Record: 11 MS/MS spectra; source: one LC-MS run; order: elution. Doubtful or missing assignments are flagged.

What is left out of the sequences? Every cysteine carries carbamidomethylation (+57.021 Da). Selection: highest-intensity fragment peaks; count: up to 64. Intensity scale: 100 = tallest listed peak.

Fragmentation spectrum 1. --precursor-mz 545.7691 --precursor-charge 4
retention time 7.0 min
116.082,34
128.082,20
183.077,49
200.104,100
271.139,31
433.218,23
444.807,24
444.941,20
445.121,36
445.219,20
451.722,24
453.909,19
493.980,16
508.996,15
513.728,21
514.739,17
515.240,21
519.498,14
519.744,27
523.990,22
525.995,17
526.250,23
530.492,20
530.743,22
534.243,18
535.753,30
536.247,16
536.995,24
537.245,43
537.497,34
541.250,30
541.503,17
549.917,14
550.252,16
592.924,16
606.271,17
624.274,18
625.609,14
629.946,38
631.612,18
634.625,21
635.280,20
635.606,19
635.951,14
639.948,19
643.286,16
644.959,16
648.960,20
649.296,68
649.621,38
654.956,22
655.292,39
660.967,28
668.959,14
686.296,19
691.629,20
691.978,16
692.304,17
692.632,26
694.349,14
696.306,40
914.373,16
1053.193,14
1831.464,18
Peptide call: unknown

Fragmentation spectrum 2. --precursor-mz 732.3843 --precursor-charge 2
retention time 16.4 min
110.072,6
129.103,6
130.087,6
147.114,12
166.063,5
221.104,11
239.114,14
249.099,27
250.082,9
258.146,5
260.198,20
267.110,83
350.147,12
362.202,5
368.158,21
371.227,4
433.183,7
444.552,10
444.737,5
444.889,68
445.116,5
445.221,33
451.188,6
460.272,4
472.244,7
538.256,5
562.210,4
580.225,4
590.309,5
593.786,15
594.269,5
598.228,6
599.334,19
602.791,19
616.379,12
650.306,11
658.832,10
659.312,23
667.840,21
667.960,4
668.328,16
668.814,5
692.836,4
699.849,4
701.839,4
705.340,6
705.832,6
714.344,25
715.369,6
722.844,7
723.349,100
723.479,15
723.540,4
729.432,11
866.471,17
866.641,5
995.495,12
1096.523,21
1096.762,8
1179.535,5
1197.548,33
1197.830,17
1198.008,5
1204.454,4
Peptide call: EHTTEHLRAELK [99%]
Elemental formula: C62H102N20O21
From protein: Uncharacterized protein YqjD (yqjD, P64583)
Annotation:
* 267.110 = b(2)
* 249.099 = b(2)-H2O
* 368.158 = b(3)
* 260.198 = y(2)
* 602.791 = b(10)²⁺
* 599.334 = y(10)²⁺
* 593.786 = b(10)-H2O²⁺
* 239.114 = a(2)
* 147.114 = y(1)
* 616.379 = y(5)
* 350.147 = b(3)-H2O
* 129.103 = y(1)-H2O
* 110.072 = H immonium
* 130.087 = y(1)-NH3
* 451.188 = b(4)-H2O
* 594.269 = b(10)-NH3²⁺
* 371.227 = y(3)-H2O
* 580.225 = b(5)-H2O
* 460.272 = y(4)

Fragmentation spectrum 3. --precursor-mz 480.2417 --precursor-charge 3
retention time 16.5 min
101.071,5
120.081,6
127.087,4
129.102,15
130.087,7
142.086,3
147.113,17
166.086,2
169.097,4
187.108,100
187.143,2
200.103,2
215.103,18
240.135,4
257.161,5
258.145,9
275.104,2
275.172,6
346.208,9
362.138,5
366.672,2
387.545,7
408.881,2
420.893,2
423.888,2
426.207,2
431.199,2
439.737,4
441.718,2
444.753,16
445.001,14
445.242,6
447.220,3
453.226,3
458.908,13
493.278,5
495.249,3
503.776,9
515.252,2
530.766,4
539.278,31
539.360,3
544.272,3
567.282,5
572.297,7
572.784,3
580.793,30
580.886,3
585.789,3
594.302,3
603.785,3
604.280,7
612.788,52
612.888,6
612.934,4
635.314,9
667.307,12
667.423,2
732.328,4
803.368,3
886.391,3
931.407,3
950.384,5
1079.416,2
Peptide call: DVM(ox)AQRQTFAQK [99%]
Elemental formula: C60H99N19O20S
From protein: Chaperone protein Skp (skp, P0AEU9)
Annotation:
* 187.108 = a(2)
* 215.103 = b(2)
* 147.113 = y(1)
* 129.102 = y(1)-H2O
* 458.908 = parent-CH4SO³⁺
* 503.776 = y(8)²⁺
* 258.145 = y(2)-NH3
* 346.208 = y(3)
* 130.087 = y(1)-NH3
* 275.172 = y(2)
* 120.081 = F immonium
* 362.138 = b(3)
* 257.161 = y(2)-H2O
* 101.071 = Q immonium
* 493.278 = y(4)
* 200.103 = internal AQ
* 408.881 = y(10)³⁺

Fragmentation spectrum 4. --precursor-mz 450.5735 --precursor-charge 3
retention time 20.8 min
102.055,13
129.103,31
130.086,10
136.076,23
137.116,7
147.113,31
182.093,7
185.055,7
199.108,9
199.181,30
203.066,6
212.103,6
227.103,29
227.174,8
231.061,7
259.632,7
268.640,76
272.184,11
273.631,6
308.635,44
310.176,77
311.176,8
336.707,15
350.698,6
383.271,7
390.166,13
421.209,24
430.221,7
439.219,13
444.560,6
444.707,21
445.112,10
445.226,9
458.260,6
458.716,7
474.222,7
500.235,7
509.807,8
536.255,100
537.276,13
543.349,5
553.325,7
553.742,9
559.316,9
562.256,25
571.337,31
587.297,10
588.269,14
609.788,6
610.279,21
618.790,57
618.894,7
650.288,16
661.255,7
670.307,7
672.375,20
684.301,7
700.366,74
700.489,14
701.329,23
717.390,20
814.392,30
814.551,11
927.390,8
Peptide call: LLRTSENPEYK [99%]
Elemental formula: C59H96N16O20
From protein: Lactoylglutathione lyase (gloA, P0AC82)
Annotation:
* 536.255 = y(4)
* 310.176 = y(2)
* 268.640 = y(4)²⁺
* 700.366 = b(6)
* 618.790 = y(10)²⁺
* 147.113 = y(1)
* 129.103 = y(1)-H2O
* 571.337 = b(5)
* 199.181 = a(2)
* 227.103 = internal PE
* 562.256 = y(9)²⁺
* 421.209 = y(3)-H2O
* 136.076 = Y immonium
* 610.279 = y(10)-NH3²⁺
* 650.288 = y(5)
* 390.166 = y(6)²⁺
* 102.055 = E immonium
* 439.219 = y(3)
* 130.086 = y(1)-NH3
* 199.108 = internal PE-CO
* 553.742 = y(9)-NH3²⁺
* 311.176 = y(2) iso1
* 227.174 = b(2)
* 383.271 = b(3)
* 474.222 = internal RTSE
* 259.632 = y(4)-H2O²⁺
* 553.325 = b(5)-H2O
* 609.788 = y(10)-H2O²⁺
* 350.698 = b(6)²⁺
* 212.103 = internal NP
* 444.560 = parent-H2O³⁺
* 458.260 = internal LRTS
* 543.349 = a(5)

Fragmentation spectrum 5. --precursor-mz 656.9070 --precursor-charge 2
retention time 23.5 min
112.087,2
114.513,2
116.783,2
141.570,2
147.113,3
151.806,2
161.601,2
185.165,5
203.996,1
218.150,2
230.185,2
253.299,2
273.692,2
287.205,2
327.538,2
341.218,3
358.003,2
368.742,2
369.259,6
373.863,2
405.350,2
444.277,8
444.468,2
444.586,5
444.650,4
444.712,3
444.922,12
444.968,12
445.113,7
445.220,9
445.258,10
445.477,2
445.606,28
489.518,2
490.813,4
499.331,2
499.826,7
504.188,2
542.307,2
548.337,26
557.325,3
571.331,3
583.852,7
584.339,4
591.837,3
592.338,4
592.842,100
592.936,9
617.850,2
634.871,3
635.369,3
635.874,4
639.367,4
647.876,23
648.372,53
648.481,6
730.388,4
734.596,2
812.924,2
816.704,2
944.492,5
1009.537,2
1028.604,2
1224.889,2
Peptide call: LVRTLAAVRDAK [90%]
Elemental formula: C57H105N19O16
From protein: Large ribosomal subunit protein uL10 (rplJ, P0A7J5)
Annotation:
* 548.337 = b(10)²⁺
* 583.852 = b(11)²⁺
* 369.259 = b(3)
* 185.165 = a(2)
* 490.813 = b(9)²⁺
* 571.331 = y(5)-NH3
* 591.837 = y(11)-NH3²⁺
* 147.113 = y(1)
* 112.087 = R-NH3 immonium
* 542.307 = y(10)-NH3²⁺
* 218.150 = y(2)

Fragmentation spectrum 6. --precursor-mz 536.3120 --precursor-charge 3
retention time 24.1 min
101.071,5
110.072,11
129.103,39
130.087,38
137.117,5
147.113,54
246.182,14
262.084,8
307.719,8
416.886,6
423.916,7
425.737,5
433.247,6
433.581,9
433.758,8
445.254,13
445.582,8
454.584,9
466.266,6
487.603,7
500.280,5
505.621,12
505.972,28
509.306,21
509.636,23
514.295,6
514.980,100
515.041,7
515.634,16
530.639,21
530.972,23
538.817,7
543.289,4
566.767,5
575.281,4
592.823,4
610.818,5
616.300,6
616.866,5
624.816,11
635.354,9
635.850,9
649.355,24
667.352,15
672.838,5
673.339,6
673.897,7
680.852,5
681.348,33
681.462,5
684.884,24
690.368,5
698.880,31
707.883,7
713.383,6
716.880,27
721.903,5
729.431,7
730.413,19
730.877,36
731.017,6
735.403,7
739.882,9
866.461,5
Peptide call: M(ox)NIRPLHDRVIVK [99%]
Elemental formula: C70H123N23O18S
From protein: Co-chaperonin GroES (groES, P0A6G1)
Annotation:
* 514.980 = parent-CH4SO³⁺
* 147.113 = y(1)
* 129.103 = y(1)-H2O
* 130.087 = y(1)-NH3
* 730.877 = b(12)²⁺
* 681.348 = b(11)²⁺
* 530.972 = parent-NH3³⁺ iso1
* 530.639 = parent-NH3³⁺
* 730.413 = y(12)²⁺
* 246.182 = y(2)
* 110.072 = H immonium
* 624.816 = b(10)²⁺
* 307.719 = y(5)²⁺
* 262.084 = b(2)
* 433.758 = y(7)²⁺
* 729.431 = y(6)
* 538.817 = y(9)²⁺
* 616.300 = b(10)-NH3²⁺
* 673.339 = b(11)-NH3²⁺ iso1
* 721.903 = b(12)-H2O²⁺
* 566.767 = b(9)-NH3²⁺
* 616.866 = y(10)²⁺
* 672.838 = b(11)-NH3²⁺
* 575.281 = b(9)²⁺

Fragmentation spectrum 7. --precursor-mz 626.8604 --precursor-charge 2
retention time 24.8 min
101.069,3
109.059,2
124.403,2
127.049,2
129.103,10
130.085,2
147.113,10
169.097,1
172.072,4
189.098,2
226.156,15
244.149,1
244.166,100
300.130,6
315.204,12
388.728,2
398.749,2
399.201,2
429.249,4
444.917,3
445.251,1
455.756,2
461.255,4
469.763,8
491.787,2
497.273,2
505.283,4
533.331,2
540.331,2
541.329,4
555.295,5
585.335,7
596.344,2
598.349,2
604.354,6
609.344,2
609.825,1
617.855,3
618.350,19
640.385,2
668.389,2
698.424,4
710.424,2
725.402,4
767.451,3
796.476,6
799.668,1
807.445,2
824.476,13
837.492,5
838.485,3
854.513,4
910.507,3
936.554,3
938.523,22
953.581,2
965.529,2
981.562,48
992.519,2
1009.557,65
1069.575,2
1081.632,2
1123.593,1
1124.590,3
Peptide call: GNQVRIGVNAPK [99%]
Elemental formula: C53H93N19O16
From protein: Translational regulator CsrA (csrA, P69915)
Annotation:
* 244.166 = y(2)
* 1009.557 = b(10)
* 981.562 = a(10)
* 938.523 = b(9)
* 618.350 = parent-NH3²⁺
* 226.156 = y(2)-H2O
* 824.476 = b(8)
* 315.204 = y(3)
* 147.113 = y(1)
* 129.103 = y(1)-H2O
* 469.763 = b(9)²⁺
* 585.335 = y(6)
* 300.130 = b(3)
* 796.476 = a(8)
* 555.295 = b(5)
* 837.492 = y(8)-NH3
* 429.249 = y(4)
* 172.072 = b(2)
* 725.402 = b(7)
* 854.513 = y(8)
* 505.283 = b(10)²⁺
* 698.424 = y(7)
* 541.329 = y(10)²⁺
* 461.255 = b(9)-NH3²⁺
* 617.855 = parent-H2O²⁺
* 936.554 = y(9)-NH3
* 838.485 = y(8)-NH3 iso1
* 101.069 = Q immonium
* 399.201 = b(4)
* 668.389 = b(6)
* 807.445 = b(8)-NH3
* 992.519 = b(10)-NH3
* 598.349 = y(11)²⁺
* 1081.632 = y(10)
* 953.581 = y(9)
* 640.385 = a(6)
* 130.085 = y(1)-NH3
* 169.097 = internal AP

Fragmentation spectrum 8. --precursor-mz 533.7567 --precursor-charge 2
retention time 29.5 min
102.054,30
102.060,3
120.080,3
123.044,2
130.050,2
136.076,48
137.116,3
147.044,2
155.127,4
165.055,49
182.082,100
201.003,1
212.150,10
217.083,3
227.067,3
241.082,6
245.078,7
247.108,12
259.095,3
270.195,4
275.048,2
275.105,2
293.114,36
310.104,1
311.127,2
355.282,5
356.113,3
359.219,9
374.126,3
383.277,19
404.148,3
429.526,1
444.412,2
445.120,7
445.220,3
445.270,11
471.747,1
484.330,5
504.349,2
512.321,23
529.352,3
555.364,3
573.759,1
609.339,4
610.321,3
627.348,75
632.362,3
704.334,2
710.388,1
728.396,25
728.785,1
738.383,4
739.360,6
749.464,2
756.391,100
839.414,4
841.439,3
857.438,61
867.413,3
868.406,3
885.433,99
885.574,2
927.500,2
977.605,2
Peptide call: RLIEDEEY [99%]
Elemental formula: C46H71N11O18
From protein: Acetyltransferase YpeA (ypeA, P63421)
Annotation:
* 756.391 = b(6)
* 182.082 = y(1)
* 885.433 = b(7)
* 627.348 = b(5)
* 857.438 = a(7)
* 136.076 = Y immonium
* 293.114 = y(2)-H2O
* 102.054 = E immonium
* 728.396 = a(6)
* 512.321 = b(4)
* 383.277 = b(3)
* 245.078 = internal ED
* 739.360 = b(6)-NH3
* 241.082 = internal EE-H2O
* 355.282 = a(3)
* 484.330 = a(4)
* 270.195 = b(2)
* 609.339 = b(5)-H2O
* 738.383 = b(6)-H2O
* 227.067 = internal ED-H2O
* 259.095 = internal EE
* 868.406 = b(7)-NH3
* 374.126 = internal EDE
* 217.083 = internal ED-CO
* 356.113 = internal EDE-H2O
* 610.321 = b(5)-NH3
* 311.127 = y(2)

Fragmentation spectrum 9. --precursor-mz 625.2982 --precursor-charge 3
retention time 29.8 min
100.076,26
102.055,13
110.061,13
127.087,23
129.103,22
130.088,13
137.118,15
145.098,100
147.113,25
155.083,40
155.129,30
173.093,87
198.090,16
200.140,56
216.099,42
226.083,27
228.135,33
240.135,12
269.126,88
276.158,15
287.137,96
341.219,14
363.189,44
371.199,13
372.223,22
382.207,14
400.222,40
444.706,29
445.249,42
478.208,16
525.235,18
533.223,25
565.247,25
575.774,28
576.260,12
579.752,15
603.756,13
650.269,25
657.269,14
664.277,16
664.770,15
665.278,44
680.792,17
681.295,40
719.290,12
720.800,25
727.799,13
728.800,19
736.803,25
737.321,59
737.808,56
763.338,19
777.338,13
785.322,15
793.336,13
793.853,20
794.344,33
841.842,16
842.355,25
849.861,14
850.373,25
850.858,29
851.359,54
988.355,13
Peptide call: unidentified

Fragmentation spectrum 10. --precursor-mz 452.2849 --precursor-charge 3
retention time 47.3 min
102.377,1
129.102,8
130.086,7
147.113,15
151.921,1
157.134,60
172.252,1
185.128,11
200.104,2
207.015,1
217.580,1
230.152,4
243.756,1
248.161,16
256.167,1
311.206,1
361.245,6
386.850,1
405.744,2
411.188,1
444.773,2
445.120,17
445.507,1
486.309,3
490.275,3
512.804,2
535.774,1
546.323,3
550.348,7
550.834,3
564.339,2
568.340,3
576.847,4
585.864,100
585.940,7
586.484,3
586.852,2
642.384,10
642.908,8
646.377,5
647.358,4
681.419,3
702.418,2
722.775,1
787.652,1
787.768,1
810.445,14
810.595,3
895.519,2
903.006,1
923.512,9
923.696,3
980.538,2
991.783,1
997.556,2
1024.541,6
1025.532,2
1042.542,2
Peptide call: AIAQLRVIELTK [99%]
Elemental formula: C61H111N17O17
From protein: ATP synthase epsilon chain (atpC, P58646)
Annotation:
* 585.864 = y(10)²⁺
* 157.134 = a(2)
* 248.161 = y(2)
* 147.113 = y(1)
* 185.128 = b(2)
* 129.102 = y(1)-H2O
* 550.348 = y(9)²⁺
* 130.086 = y(1)-NH3
* 361.245 = y(3)
* 576.847 = y(10)-H2O²⁺
* 230.152 = y(2)-H2O
* 490.275 = y(4)
* 486.309 = y(8)²⁺
* 200.104 = internal AQ
* 256.167 = b(3)

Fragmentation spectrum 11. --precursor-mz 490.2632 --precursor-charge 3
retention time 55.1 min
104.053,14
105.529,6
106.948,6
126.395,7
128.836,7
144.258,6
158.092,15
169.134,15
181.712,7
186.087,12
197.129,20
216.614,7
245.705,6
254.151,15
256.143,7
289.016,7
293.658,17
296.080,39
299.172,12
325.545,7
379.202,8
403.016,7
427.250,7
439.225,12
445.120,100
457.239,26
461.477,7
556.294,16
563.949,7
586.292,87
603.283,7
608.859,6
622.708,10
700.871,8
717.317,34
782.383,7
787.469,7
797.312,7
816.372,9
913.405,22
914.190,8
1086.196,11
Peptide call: NAISAVPVMPWRQ [90%]
Elemental formula: C66H105N19O17S
From protein: Protein CreA (creA, P0AE93)
Annotation:
* 457.239 = b(5)
* 293.658 = y(4)²⁺
* 158.092 = a(2)
* 104.053 = M immonium
* 186.087 = b(2)
* 439.225 = b(5)-H2O
* 299.172 = b(3)

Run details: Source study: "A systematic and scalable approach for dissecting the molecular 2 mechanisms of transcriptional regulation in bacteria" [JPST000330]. The sample material stems from Escherichia coli. The study combines massively parallel reporter assays, DNA affinity chromatography with SILAC mass spectrometry, and information-theoretic modelling to dissect bacterial promoters in Escherichia coli. Promoter DNA regions, such as those of dgoR and purT, are used as baits to identify the transcription factors that bind them, with scrambled DNA as a control. Protein digestion was performed with trypsin. The mass spectrometer used was LTQ Orbitrap Elite, with HCD as the fragmentation method.